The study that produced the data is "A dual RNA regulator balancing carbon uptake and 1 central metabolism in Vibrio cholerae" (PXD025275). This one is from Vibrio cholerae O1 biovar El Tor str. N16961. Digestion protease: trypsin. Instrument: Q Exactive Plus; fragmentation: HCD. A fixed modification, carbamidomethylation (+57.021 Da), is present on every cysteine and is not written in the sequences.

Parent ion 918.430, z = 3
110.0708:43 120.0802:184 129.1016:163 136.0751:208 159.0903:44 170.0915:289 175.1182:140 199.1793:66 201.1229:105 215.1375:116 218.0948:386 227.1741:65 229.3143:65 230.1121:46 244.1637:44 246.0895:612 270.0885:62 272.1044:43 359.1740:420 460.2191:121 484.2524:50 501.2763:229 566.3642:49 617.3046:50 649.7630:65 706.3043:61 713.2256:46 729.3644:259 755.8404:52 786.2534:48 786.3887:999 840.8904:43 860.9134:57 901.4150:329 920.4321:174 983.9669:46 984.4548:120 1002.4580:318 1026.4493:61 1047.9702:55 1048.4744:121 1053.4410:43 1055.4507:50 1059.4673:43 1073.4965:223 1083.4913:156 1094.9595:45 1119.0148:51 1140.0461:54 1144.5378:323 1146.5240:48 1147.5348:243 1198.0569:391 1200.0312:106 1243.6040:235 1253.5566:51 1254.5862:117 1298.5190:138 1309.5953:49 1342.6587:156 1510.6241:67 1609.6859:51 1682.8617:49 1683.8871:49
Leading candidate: NMITGAAQMDGGILVVAATDGPMPQTR + a calcium ion in place of two protons (+37.947 Da) (site open) [0.90]
Source protein: Elongation factor Tu-B (tufB, Q9KUZ6)
Precursor neutral mass: 2752.268 Da
Matched peaks: 175.12: y1 +R, 501.28: y4 +PQT, 729.36: y6 +PM, 786.39: y7 +G, 901.42: y8 +D, 1002.46: y9 +T, 1073.50: y10 +A, 1144.54: y11 +A, 1243.60: y12 +V, 1342.66: y13 +V, 1682.86: y17, 983.97: y19²⁺ +MD[Cation:Ca], 1047.97: y20²⁺ +Q, 1083.49: y21²⁺ +A, 1119.01: y22²⁺ +A, 1147.53: y23²⁺ +G, 1198.06: y24²⁺ +T, 1254.59: y25²⁺ +I, 246.09: b2 +NM, 359.17: b3 +I, 460.22: b4 +T, 1298.52: b13, 484.25: y4-NH3, 984.45: y9-H2O, 218.09: a2, 199.18: internal IL-CO, 215.14: internal IT, 227.17: internal IL, 230.11: internal QT, 1048.47: y20²⁺ iso1